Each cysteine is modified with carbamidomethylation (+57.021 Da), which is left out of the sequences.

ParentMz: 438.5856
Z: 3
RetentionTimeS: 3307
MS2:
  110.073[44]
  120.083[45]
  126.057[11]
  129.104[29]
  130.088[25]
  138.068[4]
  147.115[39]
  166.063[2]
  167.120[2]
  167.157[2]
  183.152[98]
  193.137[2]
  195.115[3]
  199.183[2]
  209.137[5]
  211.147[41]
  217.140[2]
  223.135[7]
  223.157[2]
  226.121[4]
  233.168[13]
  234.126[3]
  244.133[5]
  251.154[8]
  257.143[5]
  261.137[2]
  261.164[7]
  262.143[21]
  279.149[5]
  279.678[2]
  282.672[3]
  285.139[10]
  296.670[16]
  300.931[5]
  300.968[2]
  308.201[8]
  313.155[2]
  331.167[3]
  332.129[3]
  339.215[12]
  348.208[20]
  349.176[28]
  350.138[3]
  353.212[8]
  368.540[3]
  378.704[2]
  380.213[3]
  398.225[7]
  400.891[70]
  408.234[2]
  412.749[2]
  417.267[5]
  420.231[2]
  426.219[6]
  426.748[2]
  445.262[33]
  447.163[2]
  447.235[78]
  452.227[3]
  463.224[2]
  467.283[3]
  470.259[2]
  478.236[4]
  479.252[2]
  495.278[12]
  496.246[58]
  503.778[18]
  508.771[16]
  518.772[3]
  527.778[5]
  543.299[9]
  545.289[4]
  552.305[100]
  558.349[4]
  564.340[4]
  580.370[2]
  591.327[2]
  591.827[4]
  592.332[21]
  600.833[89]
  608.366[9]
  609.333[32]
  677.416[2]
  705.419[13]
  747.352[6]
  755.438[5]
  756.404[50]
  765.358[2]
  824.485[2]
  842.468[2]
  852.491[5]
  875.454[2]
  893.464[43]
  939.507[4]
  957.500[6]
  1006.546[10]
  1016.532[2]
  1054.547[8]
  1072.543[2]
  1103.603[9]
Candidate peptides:
#1 LPPLHFIFSDK, probability 0.99
Modified residues: none
Calculated monoisotopic mass: 1312.7180 Da
Precursor error: +12.9 ppm
Bonds covered: 10 of 10
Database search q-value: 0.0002
Measured neutral mass: 1312.735 Da
Annotation: 110.073 is imm. H; 120.083 is imm. F; 129.104 is y1-18; 130.088 is y1-17; 147.115 is y1; 167.120 is internal PP-28; 183.152 is a2; 193.137 is b2-18; 195.115 is internal PP; 211.147 is b2; 223.157 is internal LH-28; 233.168 is internal FI-28; 244.133 is y2-18; 251.154 is internal LH; 257.143 is internal HF-28; 261.164 is internal FI; 262.143 is y2; 279.678 is b5^2; 285.139 is internal HF; 308.201 is b3; 331.167 is y3-18; 332.129 is internal FSD-18; 348.208 is internal PLH; 349.176 is y3; 350.138 is internal FSD; 353.212 is b6^2; 368.540 is y9^3; 378.704 is y6^2; 398.225 is internal LHF; 400.891 is y10^3; 408.234 is internal FIF; 445.262 is internal PPLH; 447.235 is y7^2; 463.224 is internal IFSD; 478.236 is y4-18; 495.278 is internal PLHF; 496.246 is y4; 503.778 is y8^2; 543.299 is y9-18^2; 552.305 is y9^2; 558.349 is b5; 591.327 is y5-18; 591.827 is y10-18^2; 592.332 is internal PPLHF; 600.833 is y10^2; 608.366 is internal PLHFI; 609.333 is y5; 705.419 is b6; 755.438 is internal PLHFIF; 756.404 is y6; 875.454 is y7-18; 893.464 is y7; 1006.546 is y8; 1103.603 is y9

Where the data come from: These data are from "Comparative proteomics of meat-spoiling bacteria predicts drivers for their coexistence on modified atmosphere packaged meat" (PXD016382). Conditions of this sample: material: bacterial cells; medium: meat simulation medium; time: exponential growth phase. Digest: trypsin. Instrument: Q Exactive HF-X; fragmentation: HCD.